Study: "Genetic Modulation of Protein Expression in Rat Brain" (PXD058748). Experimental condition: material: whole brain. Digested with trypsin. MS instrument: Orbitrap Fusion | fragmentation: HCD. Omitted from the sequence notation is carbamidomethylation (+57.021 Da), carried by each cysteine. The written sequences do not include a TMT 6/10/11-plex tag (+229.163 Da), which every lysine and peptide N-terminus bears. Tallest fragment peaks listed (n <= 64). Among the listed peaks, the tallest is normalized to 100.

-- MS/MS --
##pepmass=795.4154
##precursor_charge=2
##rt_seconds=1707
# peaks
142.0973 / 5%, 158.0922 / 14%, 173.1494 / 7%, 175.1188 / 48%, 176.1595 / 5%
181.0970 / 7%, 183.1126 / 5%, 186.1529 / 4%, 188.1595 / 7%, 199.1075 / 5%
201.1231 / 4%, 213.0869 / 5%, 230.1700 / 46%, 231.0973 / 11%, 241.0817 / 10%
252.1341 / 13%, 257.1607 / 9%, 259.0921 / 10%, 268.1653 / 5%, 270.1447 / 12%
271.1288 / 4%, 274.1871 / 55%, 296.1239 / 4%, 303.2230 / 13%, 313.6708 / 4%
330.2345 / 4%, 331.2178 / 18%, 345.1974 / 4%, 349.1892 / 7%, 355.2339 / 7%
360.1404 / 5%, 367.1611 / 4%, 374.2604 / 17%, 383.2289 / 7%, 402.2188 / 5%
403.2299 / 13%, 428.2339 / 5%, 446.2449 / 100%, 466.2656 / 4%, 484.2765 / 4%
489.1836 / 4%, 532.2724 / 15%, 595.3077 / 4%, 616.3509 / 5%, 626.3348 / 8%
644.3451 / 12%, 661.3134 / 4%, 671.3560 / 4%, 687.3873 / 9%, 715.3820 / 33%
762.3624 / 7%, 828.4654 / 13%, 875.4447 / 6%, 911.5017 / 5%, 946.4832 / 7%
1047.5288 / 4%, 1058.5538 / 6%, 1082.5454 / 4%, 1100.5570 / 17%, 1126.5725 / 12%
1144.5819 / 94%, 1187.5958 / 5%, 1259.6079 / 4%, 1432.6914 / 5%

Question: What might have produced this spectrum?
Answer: TDPTALTEEEVR
Probability: 0.99

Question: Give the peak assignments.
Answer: 158.0922 [y1-17], 175.1188 [y1], 181.0970 [PT-18 internal], 199.1075 [PT internal], 213.0869 [DP internal], 230.1700 [intact tag], 231.0973 [TE internal], 241.0817 [EE-18 internal], 252.1341 [PTA-18 internal], 257.1607 [y2-17], 259.0921 [EE internal], 270.1447 [PTA internal], 274.1871 [y2], 303.2230 [a1], 331.2178 [b1], 360.1404 [TEE internal], 383.2289 [PTAL internal], 403.2299 [y3], 428.2339 [b2-18], 446.2449 [b2], 484.2765 [PTALT internal], 489.1836 [TEEE internal], 532.2724 [y4], 616.3509 [a4], 626.3348 [b4-18], 644.3451 [b4], 661.3134 [y5], 687.3873 [a5], 715.3820 [b5], 762.3624 [y6], 828.4654 [b6], 875.4447 [y7], 911.5017 [b7-18], 946.4832 [y8], 1047.5288 [y9], 1058.5538 [b8], 1126.5725 [y10-18], 1144.5819 [y10], 1187.5958 [b9], 1259.6079 [y11]

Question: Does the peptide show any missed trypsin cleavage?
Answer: No missed cleavages.

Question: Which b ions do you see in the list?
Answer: b1, b2, b4, b5, b6, b8 and b9.